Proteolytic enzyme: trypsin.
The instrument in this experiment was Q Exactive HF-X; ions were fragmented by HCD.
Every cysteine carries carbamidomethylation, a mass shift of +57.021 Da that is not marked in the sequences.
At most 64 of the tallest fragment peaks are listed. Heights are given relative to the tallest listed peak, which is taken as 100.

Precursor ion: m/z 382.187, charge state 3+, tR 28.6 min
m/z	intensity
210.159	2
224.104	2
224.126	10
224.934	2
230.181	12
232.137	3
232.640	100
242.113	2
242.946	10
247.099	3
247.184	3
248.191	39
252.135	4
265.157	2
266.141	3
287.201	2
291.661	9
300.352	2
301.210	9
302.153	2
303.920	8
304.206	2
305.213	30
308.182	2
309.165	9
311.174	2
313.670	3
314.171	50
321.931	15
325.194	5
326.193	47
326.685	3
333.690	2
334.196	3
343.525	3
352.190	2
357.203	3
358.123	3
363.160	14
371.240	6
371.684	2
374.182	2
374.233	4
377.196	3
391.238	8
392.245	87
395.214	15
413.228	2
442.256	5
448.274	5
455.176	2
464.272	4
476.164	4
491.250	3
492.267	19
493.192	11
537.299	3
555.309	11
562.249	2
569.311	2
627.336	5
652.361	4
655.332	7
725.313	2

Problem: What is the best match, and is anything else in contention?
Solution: {"YR(+6.02)S(+79.97)PYSGPK(+4.03)": 0.99}

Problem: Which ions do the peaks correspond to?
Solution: y2 at 248.191; y3 at 305.213; y4 at 392.245; y5 at 555.309; y6 at 652.361; y6^2 at 326.685; b2 at 326.193; b3 at 493.192; b3^2 at 247.099; y2-H2O at 230.181; y3-H2O at 287.201; y4-H2O at 374.233; y5-H2O at 537.299; y8-H3PO4^2 at 442.256; b2-H2O at 308.182; b2-NH3 at 309.165; b3-H3PO4 at 395.214; b3-NH3 at 476.164; b4-H3PO4 at 492.267; b5-H3PO4 at 655.332; b6-H3PO4^2 at 371.684; int. SGP-H2O at 224.104; int. SGP at 242.113

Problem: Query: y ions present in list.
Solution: y2, y3, y4, y5 and y6.

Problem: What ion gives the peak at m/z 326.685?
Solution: The peak at m/z 326.685 belongs to y6^2, i.e. the last 6 residues (PYSGPK), charge 2+.

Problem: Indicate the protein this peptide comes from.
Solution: RNA-binding protein 39 (RBM39, Q14498), residues 95 to 103.

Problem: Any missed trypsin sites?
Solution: Zero.